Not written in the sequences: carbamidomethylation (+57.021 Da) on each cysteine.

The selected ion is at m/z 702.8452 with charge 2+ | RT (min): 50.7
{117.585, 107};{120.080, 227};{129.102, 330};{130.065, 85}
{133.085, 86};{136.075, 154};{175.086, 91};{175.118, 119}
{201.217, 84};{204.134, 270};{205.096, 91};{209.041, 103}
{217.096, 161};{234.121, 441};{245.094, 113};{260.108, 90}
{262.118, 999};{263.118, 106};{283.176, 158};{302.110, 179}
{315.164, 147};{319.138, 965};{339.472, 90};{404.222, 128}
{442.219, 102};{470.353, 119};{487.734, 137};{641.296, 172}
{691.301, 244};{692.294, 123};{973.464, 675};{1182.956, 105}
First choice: NFGLPGKGWDEGK
Match confidence: 0.90
Modified residues: none
Chemical formula: C64H93N17O19
Calculated mass: 1403.6834 Da
Precursor error: -5.3 ppm
Bonds covered: 5 of 12
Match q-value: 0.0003
Source protein: Putative Cytochrome c (NITMOv2_0731, A0A0K2G980)
Organism: Nitrospira moscoviensis
Annotated peaks: {"y(2)": 204.13, "y(6)": 691.30, "y(9)": 973.46, "b(2)": 262.12, "b(3)": 319.14, "y(1)-H2O": 129.10, "y(3)-H2O": 315.16, "b(2)-NH3": 245.09, "b(3)-NH3": 302.11, "a(2)": 234.12, "internal FG": 205.10, "internal PGK": 283.18, "internal PGKGWD": 641.30, "F immonium": 120.08}

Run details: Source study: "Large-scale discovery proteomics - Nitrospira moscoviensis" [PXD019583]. Sample organism: Nitrospira moscoviensis. Experimental condition: run type: fraction series; strain: M-1; genome: NZ_CP011801.1; material: cells; medium: NOB mineral salts medium with nitrite; setting: membrane bioreactor, steady state; extract: soluble protein fraction, high pH reversed-phase fractionated; fraction: high pH fraction 5. Protease: trypsin. The experiment used Q Exactive as its mass spectrometer.